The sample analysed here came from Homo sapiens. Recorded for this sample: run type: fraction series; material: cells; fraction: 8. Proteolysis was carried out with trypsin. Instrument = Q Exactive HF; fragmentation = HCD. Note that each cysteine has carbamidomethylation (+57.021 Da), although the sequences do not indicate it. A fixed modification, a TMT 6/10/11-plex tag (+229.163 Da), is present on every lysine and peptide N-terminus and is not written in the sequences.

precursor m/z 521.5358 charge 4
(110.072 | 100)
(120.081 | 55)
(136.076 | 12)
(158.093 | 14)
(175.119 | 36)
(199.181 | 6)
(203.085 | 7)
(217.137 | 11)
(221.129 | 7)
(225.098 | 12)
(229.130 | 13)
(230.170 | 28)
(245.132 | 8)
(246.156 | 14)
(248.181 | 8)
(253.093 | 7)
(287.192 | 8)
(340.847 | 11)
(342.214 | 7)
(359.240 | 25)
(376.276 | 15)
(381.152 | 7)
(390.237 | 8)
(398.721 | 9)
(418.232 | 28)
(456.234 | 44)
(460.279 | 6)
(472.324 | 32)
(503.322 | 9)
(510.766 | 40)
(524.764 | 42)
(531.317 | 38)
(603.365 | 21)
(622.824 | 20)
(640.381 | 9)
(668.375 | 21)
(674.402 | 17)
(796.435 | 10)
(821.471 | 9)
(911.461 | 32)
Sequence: GMLHQDHITFAMLLAR - 99%
PTMs: only the fixed ones
Chemical formula: C90[13C]4H152N25[15N]O23S2
Mass error: +3.4 ppm
Bonds covered: 14 of 15
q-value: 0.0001
Protein: Cytoplasmic dynein 1 heavy chain 1 (DYNC1H1, Q14204)
Organism: Homo sapiens
Residues the ladder does not order: I8-T9
Annotation: 110.072 imm(H); 120.081 imm(F); 456.234 b6^2; 524.764 b7^2; 531.317 b3; 175.119 y1; 472.324 y4; 911.461 b6; 230.170 intact tag; 418.232 b2; 359.240 y3; 668.375 b4; 603.365 y5; 622.824 b9-H2O^2; 674.402 y6; 158.093 y1-NH3; 246.156 y2; 229.130 y2-NH3; 225.098 int(DH-CO); 217.137 int(ML-CO); 796.435 b5; 503.322 a3; 821.471 y7; 640.381 a4; 398.721 b5^2; 390.237 a2; 287.192 b1; 245.132 int(ML); 381.152 int(HQD); 342.214 y3-NH3; 203.085 int(AM); 253.093 int(DH)